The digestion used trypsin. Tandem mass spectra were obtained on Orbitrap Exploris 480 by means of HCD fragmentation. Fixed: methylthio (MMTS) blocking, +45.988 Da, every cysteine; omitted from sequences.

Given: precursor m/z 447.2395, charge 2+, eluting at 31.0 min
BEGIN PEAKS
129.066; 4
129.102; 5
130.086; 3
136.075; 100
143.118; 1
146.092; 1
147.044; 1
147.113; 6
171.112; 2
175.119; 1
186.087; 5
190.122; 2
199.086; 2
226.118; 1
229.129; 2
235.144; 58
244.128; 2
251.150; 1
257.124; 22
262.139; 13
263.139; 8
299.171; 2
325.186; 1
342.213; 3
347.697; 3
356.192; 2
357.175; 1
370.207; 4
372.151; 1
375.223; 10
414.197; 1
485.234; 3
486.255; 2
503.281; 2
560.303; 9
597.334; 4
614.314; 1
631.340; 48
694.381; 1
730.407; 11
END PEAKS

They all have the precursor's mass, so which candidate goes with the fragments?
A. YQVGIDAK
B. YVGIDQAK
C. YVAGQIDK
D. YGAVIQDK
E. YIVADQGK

C, namely YVAGQIDK.

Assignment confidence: confident
Annotated peaks: 129.066 is internal AG, 129.102 is y1-H2O, 130.086 is y1-NH3, 136.075 is Y immonium, 143.118 is internal VA-CO, 147.113 is y1, 171.112 is internal VA, 186.087 is internal GQ, 235.144 is a2, 244.128 is y2-H2O, 257.124 is internal AGQ, 262.139 is y2, 263.139 is b2, 299.171 is internal GQI, 356.192 is internal VAGQ, 357.175 is internal QID, 370.207 is internal AGQI, 375.223 is y3, 414.197 is internal GQID, 486.255 is y4-NH3, 503.281 is y4, 560.303 is y5, 614.314 is y6-NH3, 631.340 is y6, 730.407 is y7